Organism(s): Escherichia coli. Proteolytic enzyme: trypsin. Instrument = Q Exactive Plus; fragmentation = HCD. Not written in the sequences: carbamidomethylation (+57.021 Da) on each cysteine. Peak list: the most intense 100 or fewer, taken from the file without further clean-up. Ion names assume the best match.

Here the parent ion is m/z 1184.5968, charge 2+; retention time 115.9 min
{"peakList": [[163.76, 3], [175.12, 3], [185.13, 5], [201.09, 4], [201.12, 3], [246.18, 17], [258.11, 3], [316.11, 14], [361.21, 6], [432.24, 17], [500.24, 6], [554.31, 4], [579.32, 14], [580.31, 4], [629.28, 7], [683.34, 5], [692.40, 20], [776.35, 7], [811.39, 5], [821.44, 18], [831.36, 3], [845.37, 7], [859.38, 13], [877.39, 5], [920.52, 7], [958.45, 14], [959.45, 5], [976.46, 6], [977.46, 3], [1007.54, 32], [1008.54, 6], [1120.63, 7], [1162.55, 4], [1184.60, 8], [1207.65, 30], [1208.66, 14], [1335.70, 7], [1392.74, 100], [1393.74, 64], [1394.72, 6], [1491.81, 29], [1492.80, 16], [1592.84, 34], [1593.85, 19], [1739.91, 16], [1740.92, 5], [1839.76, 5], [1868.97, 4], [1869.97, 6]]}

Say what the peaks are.
- y2 +VK, 246.18
- y3 +D, 361.21
- y4 +A, 432.24
- y5 +F, 579.32
- y6 +L, 692.40
- y7 +E, 821.44
- y8 +V, 920.52
- y9 +S, 1007.54
- y10 +I, 1120.63
- y11 +S, 1207.65
- y12 +Q, 1335.70
- y13 +G, 1392.74
- y14 +V, 1491.81
- y15 +T, 1592.84
- y16 +F, 1739.91
- y17 +E, 1868.97
- b2 +LA, 185.13
- b5 +EGE, 500.24
- b6 +E, 629.28
- b7 +F, 776.35
- b8 +T, 877.39
- b9 +V, 976.46
- b8-H2O, 859.38
- b9-H2O, 958.45
- precursor(2+), 1184.60
- int(AE), 201.09
- int(TV), 201.12
- int(AEG), 258.11
- int(EGE), 316.11
- b9-H2O 13C, 959.45
- b9 13C, 977.46
- y9 13C, 1008.54
- y11 13C, 1208.66
- y13 13C, 1393.74
- y14 13C, 1492.80
- y15 13C, 1593.85
- y16 13C, 1740.92
- y17 13C, 1869.97

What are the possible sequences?
  LAEGEEFTVGQSISVELFADVK (99%)

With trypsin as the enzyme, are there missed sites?
There are none.

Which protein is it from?
Large ribosomal subunit protein uL3 (rplC, P60440), residues 84 to 105.